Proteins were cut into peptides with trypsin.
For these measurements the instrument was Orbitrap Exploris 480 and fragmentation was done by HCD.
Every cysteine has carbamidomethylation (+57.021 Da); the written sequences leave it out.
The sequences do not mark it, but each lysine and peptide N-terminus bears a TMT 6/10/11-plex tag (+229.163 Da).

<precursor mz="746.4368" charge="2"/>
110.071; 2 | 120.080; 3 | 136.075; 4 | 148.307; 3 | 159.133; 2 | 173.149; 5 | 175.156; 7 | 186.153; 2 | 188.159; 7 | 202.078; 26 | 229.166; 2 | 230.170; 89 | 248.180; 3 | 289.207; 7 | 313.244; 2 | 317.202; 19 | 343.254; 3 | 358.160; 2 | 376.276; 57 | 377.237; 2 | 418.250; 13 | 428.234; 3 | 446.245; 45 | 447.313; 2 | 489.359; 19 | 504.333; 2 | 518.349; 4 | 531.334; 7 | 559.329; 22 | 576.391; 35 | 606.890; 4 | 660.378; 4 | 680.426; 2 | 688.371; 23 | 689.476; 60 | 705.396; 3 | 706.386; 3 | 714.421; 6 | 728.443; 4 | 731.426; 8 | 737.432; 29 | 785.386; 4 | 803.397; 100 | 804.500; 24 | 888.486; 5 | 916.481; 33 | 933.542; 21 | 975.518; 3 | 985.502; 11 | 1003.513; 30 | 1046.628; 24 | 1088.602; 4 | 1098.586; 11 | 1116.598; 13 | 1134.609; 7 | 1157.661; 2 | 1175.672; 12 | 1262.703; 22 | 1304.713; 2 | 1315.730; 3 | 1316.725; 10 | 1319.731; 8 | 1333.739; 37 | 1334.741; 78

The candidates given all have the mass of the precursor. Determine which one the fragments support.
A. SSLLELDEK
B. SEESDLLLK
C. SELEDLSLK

Candidate C, SELEDLSLK.

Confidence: 0.99
Marked peaks: b5 803.397; whole tag 230.170; y4 689.476; y1 376.276; b2 446.245; y3 576.391; b6 916.481; b7 1003.513; precursor-H2O++ 737.432; y5 804.500; y7 1046.628; b4 688.371; b3 559.329; y6 933.542; y2 489.359; b1 317.202; a2 418.250; b8 1116.598; y8 1175.672; b8-H2O 1098.586; b7-H2O 985.502; a3 531.334; a1 289.207; a6 888.486; a8 1088.602; a4 660.378; b5-H2O 785.386; a7 975.518; b2-H2O 428.234; y8-H2O 1157.661; int LED 358.160